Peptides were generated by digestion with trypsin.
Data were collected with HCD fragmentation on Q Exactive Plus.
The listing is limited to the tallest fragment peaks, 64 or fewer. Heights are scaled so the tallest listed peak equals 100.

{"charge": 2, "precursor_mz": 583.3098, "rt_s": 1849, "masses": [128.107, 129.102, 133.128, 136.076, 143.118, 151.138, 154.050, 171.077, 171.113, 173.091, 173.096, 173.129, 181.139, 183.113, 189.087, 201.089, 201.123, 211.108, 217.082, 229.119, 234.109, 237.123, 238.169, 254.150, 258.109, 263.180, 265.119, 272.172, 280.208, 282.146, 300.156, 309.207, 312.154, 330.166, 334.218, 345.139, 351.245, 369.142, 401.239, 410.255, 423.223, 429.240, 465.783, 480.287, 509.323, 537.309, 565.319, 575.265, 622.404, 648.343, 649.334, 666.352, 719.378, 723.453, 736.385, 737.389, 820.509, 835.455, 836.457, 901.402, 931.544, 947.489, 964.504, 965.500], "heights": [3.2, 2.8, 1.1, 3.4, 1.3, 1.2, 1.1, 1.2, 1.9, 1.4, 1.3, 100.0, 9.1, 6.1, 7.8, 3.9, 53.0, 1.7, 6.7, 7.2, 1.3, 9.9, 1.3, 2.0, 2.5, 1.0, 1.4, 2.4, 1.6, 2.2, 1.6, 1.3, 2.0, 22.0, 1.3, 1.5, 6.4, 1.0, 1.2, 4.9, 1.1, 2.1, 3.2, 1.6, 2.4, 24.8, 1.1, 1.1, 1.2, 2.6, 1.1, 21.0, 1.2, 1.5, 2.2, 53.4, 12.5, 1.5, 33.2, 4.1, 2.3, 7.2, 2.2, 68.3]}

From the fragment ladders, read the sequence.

At charge 2+, a precursor m/z of 583.3098 gives a neutral mass of 1164.605 Da.

Take water plus a proton (19.018) as the start and read the y series from the C-terminus:
y1 181.139: +162.121 = R(+6.02)
y2 280.208: +99.069 = V
y3 351.245: +71.037 = A
y4 480.287: +129.042 = E
y5 537.309: +57.022 = G
y6 666.352: +129.043 = E
y7 737.389: +71.037 = A
y8 836.457: +99.068 = V
y9 965.500: +129.043 = E
Intact peptide (MH+) less the final y ion: 200.11 = maybe L/I + S, or T + V; order not shown

For the b series, read from the N-terminus and start from a proton (1.007):
b2 201.123: +200.116 = maybe L/I + S, or T + V; order not shown
b3 330.166: +129.043 = E

Reading, N- to C-terminus: [200.116]EVAEGEAVR[+6.0201] (unresolved stretches are given as masses).

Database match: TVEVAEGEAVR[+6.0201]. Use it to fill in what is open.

TV accounts for the 200.116 gap (calc. 200.116).
The whole peptide comes to 1164.608 Da, against 1164.605 measured.

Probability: 0.99
Explained peaks:
y1+ 181.139
y2+ 280.208
y3+ 351.245
y4+ 480.287
y5+ 537.309
y6+ 666.352
y7+ 737.389
y8+ 836.457
y9+ 965.500
b2+ 201.123
b3+ 330.166
y2-NH3+ 263.180
y3-NH3+ 334.218
y6-H2O+ 648.343
y7-H2O+ 719.378
y9-H2O+ 947.489
b2-H2O+ 183.113
b3-H2O+ 312.154
a2+ 173.129
internal VA-CO 143.118
internal VA 171.113
internal VE-H2O 211.108
internal VE 229.119
internal AEG 258.109
internal EVA-H2O 282.146
internal EVA 300.156